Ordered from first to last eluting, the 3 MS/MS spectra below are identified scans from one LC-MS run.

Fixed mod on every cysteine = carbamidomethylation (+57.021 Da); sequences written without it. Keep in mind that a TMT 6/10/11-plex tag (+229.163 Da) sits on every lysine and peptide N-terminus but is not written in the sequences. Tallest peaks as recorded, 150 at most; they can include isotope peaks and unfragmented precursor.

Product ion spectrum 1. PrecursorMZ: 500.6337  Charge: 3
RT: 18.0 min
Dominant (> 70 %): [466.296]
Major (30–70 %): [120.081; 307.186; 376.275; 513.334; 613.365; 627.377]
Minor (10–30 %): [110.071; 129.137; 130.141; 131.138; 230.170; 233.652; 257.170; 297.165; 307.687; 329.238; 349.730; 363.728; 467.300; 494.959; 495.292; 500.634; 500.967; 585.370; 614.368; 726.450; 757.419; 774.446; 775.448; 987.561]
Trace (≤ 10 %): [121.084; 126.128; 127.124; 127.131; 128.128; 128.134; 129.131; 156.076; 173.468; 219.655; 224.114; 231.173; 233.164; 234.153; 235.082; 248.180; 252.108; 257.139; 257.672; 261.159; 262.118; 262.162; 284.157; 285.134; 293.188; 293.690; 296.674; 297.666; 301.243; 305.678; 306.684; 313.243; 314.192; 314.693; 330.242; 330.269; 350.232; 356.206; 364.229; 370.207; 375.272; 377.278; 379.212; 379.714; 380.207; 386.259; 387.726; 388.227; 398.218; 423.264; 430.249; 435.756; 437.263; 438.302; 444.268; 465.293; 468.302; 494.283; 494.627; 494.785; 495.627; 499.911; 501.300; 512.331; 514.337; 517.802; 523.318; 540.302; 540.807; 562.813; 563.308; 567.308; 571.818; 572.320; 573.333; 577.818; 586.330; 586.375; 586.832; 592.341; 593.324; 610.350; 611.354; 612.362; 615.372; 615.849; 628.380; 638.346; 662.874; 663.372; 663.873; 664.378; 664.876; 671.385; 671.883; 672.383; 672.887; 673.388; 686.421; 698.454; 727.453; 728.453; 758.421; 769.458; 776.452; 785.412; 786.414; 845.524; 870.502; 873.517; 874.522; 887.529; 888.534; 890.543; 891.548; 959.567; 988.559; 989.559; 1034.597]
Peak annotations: 110.07 (immonium H); 120.08 (immonium F); 121.08 (immonium F isotope); 126.13 (reporter ion); 127.12 (reporter ion); 127.13 (reporter ion); 128.13 (reporter ion); 128.13 (reporter ion); 129.13 (reporter ion); 129.14 (reporter ion); 130.14 (reporter ion); 131.14 (reporter ion); 224.11 (internal-NH-CO); 230.17 (intact tag); 231.17 (intact tag isotope); 233.16 (internal-FI-CO); 233.65 (b2++); 234.15 (b2++ isotope); 252.11 (internal-NH); 257.14 (internal-HF-CO); 257.17 (y2++); 257.67 (y2++ isotope); 261.16 (internal-FI); 262.12 (internal-FN); 285.13 (internal-HF); 301.24 (a1); 305.68 (y3-NH3++); 307.19 (b3++); 307.69 (b3++ isotope); 314.19 (y3++); 314.69 (y3++ isotope); 329.24 (b1); 330.24 (b1 isotope); 363.73 (b4++); 364.23 (b4++ isotope); 376.28 (y1); 377.28 (y1 isotope); 379.21 (y4-NH3++); 379.71 (y4-NH3++ isotope); 387.73 (y4++); 388.23 (y4++ isotope); 398.22 (internal-HFI); 435.76 (y5-NH3++); 437.26 (b5++); 438.30 (a2); 444.27 (y5++); 466.30 (b2); 467.30 (b2 isotope); 468.30 (b2 2nd isotope); 494.28 (b6++); 494.63 (prec-H2O+++); 494.79 (b6++ isotope); 494.96 (prec-NH3+++); 495.29 (prec-NH3+++ isotope); 495.63 (prec-NH3+++ 2nd isotope); 500.63 (prec+++); 500.97 (prec+++ isotope); 501.30 (prec+++ 2nd isotope); 513.33 (y2); 514.34 (y2 isotope); 517.80 (y6++); 562.81 (b7++); 577.82 (y7-NH3++); 585.37 (a3); 586.33 (y7++); 586.38 (a3 isotope); 586.83 (y7++ isotope); 610.35 (y3-NH3); 611.35 (y3-NH3 isotope); 613.37 (b3); 614.37 (b3 isotope); 615.37 (b3 2nd isotope); 627.38 (y3); 628.38 (y3 isotope); 698.45 (a4); 726.45 (b4); 727.45 (b4 isotope); 728.45 (b4 2nd isotope); 757.42 (y4-NH3); 758.42 (y4-NH3 isotope); 774.45 (y4); 775.45 (y4 isotope); 776.45 (y4 2nd isotope); 845.52 (a5); 870.50 (y5-NH3); 873.52 (b5); 874.52 (b5 isotope); 887.53 (y5); 888.53 (y5 isotope); 959.57 (a6); 987.56 (b6); 988.56 (b6 isotope); 989.56 (b6 2nd isotope); 1034.60 (y6)
Plausible peptides: {"VHFIFNHK": "confident"}
Molecular formula: C67[13C]8H112N16[15N]2O14
Calculated monoisotopic mass: 1498.8814 Da
Order taken from the database: none

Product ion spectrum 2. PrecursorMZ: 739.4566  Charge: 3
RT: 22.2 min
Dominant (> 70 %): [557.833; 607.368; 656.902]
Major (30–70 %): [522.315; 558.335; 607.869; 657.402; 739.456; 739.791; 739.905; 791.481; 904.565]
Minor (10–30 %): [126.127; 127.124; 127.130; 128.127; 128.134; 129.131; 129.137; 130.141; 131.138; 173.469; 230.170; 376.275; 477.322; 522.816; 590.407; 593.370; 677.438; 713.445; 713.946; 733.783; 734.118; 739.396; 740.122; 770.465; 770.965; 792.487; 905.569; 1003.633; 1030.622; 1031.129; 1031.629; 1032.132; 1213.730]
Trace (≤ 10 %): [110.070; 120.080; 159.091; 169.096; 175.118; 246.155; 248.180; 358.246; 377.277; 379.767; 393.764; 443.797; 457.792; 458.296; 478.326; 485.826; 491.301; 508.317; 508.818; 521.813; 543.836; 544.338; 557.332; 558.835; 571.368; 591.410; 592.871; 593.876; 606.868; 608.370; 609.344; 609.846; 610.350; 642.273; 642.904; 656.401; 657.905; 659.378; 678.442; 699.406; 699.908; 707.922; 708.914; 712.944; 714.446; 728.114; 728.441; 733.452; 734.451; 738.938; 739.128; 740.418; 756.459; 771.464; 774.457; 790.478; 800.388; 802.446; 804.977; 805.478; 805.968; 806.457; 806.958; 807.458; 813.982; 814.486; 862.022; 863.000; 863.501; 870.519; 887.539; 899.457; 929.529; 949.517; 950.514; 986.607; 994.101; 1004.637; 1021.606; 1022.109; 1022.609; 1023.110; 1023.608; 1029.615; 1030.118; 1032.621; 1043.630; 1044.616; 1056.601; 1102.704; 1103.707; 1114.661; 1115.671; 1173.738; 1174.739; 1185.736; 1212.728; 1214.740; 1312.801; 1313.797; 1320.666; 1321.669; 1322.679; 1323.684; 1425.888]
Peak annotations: 126.13 (reporter ion); 127.12 (reporter ion); 127.13 (reporter ion); 128.13 (reporter ion); 128.13 (reporter ion); 129.13 (reporter ion); 129.14 (reporter ion); 130.14 (reporter ion); 131.14 (reporter ion); 230.17 (intact tag); 358.25 (b2++); 376.28 (y1); 377.28 (y1 isotope); 393.76 (b3++); 457.79 (b4++); 458.30 (b4++ isotope); 477.32 (y2); 478.33 (y2 isotope); 522.32 (b5++); 522.82 (b5++ isotope); 557.83 (b6++); 558.34 (b6++ isotope); 558.84 (b6++ 2nd isotope); 590.41 (y3); 591.41 (y3 isotope); 607.37 (b7++); 607.87 (b7++ isotope); 608.37 (b7++ 2nd isotope); 656.90 (b8++); 657.40 (b8++ isotope); 657.91 (b8++ 2nd isotope); 677.44 (y4); 678.44 (y4 isotope); 713.45 (b9++); 713.95 (b9++ isotope); 714.45 (b9++ 2nd isotope); 733.45 (prec-H2O+++); 733.78 (prec-NH3+++); 734.12 (prec-NH3+++ isotope); 734.45 (prec-NH3+++ 2nd isotope); 739.46 (prec+++); 739.79 (prec+++ isotope); 740.12 (prec+++ 2nd isotope); 770.47 (b10++); 770.97 (b10++ isotope); 771.46 (b10++ 2nd isotope); 774.46 (y5-NH3); 791.48 (y5); 792.49 (y5 isotope); 804.98 (b11-H2O++); 805.48 (b11-H2O++ isotope); 813.98 (b11++); 814.49 (b11++ isotope); 870.52 (b12++); 887.54 (y6-NH3); 904.57 (y6); 905.57 (y6 isotope); 986.61 (y7-NH3); 1003.63 (y7); 1004.64 (y7 isotope); 1043.63 (b5); 1102.70 (y8); 1103.71 (y8 isotope); 1114.66 (b6); 1115.67 (b6 isotope); 1173.74 (y9); 1174.74 (y9 isotope); 1185.74 (a7); 1213.73 (b7); 1214.74 (b7 isotope); 1312.80 (b8); 1313.80 (b8 isotope); 1425.89 (b9)
Plausible peptides: {"KQAQEAVVLNSLTK": "confident"}
Molecular formula: C90[13C]12H177N22[15N]3O28
Calculated monoisotopic mass: 2215.3509 Da
Order taken from the database: K1-Q2

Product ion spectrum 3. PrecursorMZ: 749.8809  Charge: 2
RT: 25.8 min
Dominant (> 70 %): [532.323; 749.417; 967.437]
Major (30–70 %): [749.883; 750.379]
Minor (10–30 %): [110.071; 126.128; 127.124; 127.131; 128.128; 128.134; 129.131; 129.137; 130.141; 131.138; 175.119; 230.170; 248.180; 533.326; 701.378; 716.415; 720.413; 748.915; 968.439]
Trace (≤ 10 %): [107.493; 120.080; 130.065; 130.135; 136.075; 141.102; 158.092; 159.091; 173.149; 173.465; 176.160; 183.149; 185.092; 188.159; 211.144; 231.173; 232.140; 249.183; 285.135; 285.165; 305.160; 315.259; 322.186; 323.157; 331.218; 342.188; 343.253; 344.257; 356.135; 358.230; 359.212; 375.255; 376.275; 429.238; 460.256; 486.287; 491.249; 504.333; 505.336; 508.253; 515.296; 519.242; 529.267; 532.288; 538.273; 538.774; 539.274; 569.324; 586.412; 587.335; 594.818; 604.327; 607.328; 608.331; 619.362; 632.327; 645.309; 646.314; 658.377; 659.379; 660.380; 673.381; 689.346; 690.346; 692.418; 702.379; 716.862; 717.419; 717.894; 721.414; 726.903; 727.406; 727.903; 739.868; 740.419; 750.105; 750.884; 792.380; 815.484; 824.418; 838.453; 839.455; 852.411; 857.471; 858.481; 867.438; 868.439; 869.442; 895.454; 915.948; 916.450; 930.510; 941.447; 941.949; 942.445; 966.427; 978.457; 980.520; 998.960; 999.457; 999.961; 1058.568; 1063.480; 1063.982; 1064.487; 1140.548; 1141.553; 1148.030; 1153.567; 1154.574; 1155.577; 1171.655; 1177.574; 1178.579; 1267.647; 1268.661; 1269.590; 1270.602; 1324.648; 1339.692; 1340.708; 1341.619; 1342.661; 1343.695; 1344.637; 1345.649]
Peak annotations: 120.08 (immonium F); 126.13 (reporter ion); 127.12 (reporter ion); 127.13 (reporter ion); 128.13 (reporter ion); 128.13 (reporter ion); 129.13 (reporter ion); 129.14 (reporter ion); 130.14 (reporter ion); 130.14 (reporter ion); 131.14 (reporter ion); 136.08 (immonium Y); 158.09 (y1-NH3); 175.12 (y1); 183.15 (internal-PI-CO); 211.14 (internal-PI); 230.17 (intact tag); 231.17 (intact tag isotope); 305.16 (y2-NH3); 322.19 (y2); 331.22 (a1); 359.21 (b1); 491.25 (a2); 515.30 (y4-NH3); 519.24 (b2); 532.32 (y4); 533.33 (y4 isotope); 604.33 (a3); 632.33 (b3); 689.35 (b4); 690.35 (b4 isotope); 749.88 (prec++); 750.38 (prec++ isotope); 750.88 (prec++ 2nd isotope); 824.42 (a5); 852.41 (b5); 867.44 (y7); 868.44 (y7 isotope); 869.44 (y7 2nd isotope); 967.44 (b6); 968.44 (b6 isotope); 980.52 (y8); 1140.55 (y9); 1141.55 (y9 isotope); 1177.57 (b8); 1178.58 (b8 isotope); 1324.65 (b9)
Plausible peptides: {"ECLGYDPIFR": "confident"}
Molecular formula: C65[13C]4H104N15[15N]O19S
Calculated monoisotopic mass: 1497.7489 Da
Order taken from the database: P7-I8

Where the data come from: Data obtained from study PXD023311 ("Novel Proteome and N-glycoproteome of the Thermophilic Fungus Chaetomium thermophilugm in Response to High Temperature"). The sample is from Thermochaetoides thermophila. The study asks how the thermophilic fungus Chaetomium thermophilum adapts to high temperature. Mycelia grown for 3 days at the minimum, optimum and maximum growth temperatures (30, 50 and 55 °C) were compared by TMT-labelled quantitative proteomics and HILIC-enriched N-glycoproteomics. Conditions of this sample: strain: CGMCC 3.17990; material: mycelium; medium: CCM medium; time: 3 days growth; temperature: 30, 50 and 55 °C mixed in one TMT set; fraction: 18. The protein sample was treated with trypsin for digestion. Mass spectrometer Q Exactive Plus, fragmentation HCD.